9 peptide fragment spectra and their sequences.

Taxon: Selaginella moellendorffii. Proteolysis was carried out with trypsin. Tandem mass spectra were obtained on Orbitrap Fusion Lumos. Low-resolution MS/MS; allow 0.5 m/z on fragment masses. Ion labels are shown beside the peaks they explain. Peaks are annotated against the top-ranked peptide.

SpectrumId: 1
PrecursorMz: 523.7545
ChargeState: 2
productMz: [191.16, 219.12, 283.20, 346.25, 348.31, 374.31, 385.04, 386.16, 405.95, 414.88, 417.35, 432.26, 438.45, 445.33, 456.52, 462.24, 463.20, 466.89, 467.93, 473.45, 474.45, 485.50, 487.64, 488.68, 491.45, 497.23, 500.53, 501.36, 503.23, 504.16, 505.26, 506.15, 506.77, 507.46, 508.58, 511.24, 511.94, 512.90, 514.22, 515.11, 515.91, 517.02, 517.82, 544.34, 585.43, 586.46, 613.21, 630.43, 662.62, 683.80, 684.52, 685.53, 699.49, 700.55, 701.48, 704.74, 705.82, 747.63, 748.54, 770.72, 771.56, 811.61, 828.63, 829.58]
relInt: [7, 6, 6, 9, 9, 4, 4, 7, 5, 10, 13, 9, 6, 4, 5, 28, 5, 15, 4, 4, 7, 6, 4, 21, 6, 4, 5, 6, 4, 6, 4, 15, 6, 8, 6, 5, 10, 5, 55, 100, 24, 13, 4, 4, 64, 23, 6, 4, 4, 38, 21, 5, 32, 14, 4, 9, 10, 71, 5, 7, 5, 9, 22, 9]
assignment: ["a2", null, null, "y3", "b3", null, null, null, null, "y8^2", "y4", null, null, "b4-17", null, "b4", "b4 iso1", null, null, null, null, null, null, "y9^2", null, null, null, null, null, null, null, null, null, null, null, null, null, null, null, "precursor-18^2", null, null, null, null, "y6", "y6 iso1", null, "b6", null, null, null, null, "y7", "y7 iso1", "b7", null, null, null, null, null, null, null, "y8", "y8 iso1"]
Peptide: AFENPAANGR
Posterior probability: 0.99
Modified residues: none
Precursor mass error: +0.3 ppm

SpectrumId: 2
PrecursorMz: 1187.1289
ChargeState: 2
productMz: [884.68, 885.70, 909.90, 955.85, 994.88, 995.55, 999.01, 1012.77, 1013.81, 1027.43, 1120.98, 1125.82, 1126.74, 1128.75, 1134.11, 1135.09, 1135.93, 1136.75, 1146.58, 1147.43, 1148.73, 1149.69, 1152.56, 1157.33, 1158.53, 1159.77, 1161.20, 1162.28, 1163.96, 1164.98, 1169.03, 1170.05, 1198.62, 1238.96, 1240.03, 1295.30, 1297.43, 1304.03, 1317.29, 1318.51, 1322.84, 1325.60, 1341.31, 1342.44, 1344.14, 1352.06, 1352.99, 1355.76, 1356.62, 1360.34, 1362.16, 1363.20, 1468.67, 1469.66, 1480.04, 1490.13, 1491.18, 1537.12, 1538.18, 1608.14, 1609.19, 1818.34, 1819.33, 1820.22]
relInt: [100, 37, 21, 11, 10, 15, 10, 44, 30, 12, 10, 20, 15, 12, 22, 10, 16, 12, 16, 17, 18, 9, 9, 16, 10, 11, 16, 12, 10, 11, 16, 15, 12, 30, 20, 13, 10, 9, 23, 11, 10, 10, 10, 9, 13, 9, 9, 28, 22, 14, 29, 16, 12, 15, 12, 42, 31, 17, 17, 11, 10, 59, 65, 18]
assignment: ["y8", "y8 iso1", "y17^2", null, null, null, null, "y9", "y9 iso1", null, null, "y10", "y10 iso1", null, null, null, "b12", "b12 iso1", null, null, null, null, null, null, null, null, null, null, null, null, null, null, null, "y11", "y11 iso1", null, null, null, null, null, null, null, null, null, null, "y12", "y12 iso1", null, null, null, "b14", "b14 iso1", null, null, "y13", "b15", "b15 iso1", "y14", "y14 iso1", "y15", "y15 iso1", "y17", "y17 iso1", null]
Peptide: AAQDGIPLAGQILLQPFYGGTSR
Posterior probability: 0.90
Modified residues: none
Precursor mass error: -2.4 ppm

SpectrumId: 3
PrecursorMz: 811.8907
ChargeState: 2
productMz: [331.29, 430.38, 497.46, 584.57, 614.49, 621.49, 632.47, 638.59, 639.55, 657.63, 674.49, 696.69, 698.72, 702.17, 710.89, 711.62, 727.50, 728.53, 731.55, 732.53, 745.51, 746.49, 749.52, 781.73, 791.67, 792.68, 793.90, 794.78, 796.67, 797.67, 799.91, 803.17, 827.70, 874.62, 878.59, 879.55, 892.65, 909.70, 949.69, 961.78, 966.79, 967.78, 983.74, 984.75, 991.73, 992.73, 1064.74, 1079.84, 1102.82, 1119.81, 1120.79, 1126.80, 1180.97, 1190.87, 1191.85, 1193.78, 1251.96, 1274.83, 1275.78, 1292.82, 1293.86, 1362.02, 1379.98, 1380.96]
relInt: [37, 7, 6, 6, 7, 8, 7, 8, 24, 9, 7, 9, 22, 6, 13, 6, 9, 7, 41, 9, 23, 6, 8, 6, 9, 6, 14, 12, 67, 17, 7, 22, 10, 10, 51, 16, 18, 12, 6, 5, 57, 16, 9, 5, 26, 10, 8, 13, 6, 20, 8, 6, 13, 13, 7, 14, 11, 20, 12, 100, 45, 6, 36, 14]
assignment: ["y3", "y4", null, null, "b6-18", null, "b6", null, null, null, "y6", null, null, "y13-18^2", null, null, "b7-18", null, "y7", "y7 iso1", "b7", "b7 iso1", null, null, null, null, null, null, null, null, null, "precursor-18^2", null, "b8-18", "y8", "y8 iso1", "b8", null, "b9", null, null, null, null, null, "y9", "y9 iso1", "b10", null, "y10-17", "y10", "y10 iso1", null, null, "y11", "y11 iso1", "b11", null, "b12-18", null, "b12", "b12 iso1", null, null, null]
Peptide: MATEAQLFGDEVPSK
Posterior probability: 0.99
Modified residues: none
Precursor mass error: +0.7 ppm

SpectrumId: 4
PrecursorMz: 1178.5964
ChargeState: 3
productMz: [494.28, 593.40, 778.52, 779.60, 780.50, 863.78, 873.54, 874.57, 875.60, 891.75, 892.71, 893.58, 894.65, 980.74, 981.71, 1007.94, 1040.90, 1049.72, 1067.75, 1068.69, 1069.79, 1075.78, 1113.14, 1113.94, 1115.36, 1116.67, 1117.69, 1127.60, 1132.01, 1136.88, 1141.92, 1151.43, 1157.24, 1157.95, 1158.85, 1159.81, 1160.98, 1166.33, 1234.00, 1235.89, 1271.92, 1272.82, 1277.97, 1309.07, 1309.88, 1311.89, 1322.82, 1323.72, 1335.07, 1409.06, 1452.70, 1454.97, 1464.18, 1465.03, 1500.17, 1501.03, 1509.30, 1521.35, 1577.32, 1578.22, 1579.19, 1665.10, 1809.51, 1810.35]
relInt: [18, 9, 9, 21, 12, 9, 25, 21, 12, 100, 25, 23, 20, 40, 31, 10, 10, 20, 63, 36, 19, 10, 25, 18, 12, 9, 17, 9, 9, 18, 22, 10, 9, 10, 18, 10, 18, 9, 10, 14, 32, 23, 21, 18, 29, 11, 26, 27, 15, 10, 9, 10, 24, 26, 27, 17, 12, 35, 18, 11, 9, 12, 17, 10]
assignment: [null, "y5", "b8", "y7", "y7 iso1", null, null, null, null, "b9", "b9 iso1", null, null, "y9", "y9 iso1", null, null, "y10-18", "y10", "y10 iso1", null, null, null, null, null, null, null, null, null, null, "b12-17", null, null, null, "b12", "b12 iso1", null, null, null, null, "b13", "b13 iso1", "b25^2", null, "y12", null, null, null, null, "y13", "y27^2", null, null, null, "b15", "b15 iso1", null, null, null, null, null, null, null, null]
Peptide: IQGM(+15.99)GAGFIPGILEVGILDEVVEISSNDAVEM(+15.99)AK
Posterior probability: 0.90
Modified residues: oxidation on M4 and oxidation on M32
Precursor mass error: -0.2 ppm

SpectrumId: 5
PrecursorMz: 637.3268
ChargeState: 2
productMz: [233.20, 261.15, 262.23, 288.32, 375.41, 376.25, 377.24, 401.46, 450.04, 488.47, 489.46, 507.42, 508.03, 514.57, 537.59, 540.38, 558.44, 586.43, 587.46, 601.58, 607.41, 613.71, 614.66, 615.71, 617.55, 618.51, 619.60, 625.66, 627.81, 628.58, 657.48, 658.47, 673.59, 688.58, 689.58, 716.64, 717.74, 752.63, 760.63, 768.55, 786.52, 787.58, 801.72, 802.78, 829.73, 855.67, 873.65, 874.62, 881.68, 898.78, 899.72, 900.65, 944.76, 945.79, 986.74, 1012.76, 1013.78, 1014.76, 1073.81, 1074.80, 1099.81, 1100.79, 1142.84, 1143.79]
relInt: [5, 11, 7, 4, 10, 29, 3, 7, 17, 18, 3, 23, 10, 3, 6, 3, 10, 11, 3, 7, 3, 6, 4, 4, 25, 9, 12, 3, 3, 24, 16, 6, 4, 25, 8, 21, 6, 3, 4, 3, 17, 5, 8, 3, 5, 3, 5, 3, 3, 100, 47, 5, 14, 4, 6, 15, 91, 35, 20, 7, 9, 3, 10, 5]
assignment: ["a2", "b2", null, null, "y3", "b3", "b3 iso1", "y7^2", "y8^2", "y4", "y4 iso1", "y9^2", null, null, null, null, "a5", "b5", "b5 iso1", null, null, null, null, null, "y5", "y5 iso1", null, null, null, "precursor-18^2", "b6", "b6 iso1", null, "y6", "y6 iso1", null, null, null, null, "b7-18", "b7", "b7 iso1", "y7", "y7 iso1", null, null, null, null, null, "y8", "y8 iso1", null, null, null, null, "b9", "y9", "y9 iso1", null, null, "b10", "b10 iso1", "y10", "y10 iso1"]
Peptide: MEDPLAELLSR
Posterior probability: 0.99
Modified residues: none
Precursor mass error: +0.5 ppm

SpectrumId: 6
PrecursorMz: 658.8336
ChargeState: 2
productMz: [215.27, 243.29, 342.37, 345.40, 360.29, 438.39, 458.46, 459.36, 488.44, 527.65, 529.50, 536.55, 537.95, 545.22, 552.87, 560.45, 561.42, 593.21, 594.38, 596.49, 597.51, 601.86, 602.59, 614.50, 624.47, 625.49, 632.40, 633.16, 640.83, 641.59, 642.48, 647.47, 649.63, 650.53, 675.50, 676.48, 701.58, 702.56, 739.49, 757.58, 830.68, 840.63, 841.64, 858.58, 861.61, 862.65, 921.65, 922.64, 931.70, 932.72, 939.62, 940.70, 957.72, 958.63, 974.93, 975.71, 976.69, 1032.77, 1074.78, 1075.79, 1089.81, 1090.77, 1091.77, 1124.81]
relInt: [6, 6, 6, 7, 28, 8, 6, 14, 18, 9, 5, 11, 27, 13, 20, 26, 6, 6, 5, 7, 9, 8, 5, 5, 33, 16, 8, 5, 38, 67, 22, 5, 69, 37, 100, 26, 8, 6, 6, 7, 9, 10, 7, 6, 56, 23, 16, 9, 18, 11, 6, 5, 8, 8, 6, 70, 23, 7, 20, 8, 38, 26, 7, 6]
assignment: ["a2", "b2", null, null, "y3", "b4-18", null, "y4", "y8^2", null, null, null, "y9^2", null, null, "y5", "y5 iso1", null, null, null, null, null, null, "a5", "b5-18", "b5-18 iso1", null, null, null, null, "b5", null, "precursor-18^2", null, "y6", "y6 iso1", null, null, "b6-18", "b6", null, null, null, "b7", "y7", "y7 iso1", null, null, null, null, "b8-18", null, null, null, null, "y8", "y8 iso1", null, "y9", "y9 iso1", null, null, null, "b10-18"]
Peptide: ELVNWDTVNAR
Posterior probability: 0.99
Modified residues: none
Precursor mass error: +0.4 ppm

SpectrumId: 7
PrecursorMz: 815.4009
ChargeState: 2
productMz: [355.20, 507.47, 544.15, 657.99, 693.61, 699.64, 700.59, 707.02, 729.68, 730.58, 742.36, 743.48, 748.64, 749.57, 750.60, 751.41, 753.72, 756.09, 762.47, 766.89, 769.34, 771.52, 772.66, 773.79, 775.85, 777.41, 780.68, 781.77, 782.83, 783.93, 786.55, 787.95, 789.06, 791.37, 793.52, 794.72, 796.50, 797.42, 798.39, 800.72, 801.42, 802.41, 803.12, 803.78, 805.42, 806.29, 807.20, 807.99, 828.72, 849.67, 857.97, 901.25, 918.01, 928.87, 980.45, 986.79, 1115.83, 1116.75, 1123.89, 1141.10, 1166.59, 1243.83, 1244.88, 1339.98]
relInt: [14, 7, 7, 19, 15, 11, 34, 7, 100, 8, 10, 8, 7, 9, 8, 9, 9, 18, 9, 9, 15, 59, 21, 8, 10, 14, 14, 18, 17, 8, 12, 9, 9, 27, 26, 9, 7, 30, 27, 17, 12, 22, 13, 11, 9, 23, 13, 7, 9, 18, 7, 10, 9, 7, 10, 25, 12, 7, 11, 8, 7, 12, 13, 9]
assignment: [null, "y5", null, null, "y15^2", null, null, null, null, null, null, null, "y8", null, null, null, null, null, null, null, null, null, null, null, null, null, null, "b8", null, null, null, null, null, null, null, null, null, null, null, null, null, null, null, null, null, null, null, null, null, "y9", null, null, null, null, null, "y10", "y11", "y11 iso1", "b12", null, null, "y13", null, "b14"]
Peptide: MLAAGAEHTAAVTDSGK
Posterior probability: 0.99
Modified residues: none
Precursor mass error: +2.7 ppm
From protein: RCC1-like domain-containing protein (SELMODRAFT_179009, D8SE46)
Position in protein: 166-182

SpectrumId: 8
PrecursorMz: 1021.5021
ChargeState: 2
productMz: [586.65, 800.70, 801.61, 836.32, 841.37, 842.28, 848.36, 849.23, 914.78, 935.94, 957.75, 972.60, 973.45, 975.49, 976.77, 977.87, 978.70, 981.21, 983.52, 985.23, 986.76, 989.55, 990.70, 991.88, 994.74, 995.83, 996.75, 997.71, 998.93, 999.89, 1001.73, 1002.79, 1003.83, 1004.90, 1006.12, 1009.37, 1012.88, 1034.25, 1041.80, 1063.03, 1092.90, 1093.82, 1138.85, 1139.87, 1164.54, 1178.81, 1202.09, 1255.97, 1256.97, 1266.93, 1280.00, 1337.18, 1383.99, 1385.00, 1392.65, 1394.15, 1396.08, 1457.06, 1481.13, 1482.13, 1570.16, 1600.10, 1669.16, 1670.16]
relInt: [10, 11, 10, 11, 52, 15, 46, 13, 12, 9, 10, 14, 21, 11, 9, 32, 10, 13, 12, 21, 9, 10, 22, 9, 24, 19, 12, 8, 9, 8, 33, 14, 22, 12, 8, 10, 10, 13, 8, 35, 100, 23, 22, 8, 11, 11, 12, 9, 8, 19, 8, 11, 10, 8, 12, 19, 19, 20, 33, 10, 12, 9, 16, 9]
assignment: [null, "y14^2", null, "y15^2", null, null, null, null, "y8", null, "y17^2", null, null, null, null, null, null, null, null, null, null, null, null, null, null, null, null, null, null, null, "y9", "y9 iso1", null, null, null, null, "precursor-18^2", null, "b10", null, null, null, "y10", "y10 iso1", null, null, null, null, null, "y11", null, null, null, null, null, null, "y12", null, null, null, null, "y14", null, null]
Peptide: AGNEAGFEQHSIELIEAAR
Posterior probability: 0.99
Modified residues: none
Precursor mass error: +1.5 ppm

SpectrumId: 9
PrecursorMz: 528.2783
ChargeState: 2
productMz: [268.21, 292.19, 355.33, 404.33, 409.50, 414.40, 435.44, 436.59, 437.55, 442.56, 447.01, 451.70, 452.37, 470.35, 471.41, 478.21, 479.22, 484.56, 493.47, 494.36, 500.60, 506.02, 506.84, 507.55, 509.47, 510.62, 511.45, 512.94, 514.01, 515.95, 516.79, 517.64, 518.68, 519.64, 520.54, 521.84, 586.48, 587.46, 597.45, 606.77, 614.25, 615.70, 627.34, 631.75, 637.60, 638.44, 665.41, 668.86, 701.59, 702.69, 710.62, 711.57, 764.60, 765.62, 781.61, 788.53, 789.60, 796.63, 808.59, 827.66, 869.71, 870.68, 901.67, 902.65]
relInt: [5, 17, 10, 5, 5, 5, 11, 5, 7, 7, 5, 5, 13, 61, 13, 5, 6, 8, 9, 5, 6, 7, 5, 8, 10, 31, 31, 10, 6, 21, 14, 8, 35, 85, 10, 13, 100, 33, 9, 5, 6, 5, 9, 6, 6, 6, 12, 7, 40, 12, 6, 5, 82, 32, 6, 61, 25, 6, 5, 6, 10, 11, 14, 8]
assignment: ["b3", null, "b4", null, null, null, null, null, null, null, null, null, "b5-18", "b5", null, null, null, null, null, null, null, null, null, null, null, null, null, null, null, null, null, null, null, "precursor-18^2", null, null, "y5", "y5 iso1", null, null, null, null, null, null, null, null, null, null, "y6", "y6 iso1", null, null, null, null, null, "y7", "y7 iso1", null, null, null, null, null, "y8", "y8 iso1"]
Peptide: GPLSDPSLNR
Posterior probability: 0.90
Modified residues: none
Precursor mass error: +1.3 ppm
From protein: Malate synthase (SELMODRAFT_229879, D8QQK2)
Position in protein: 22-31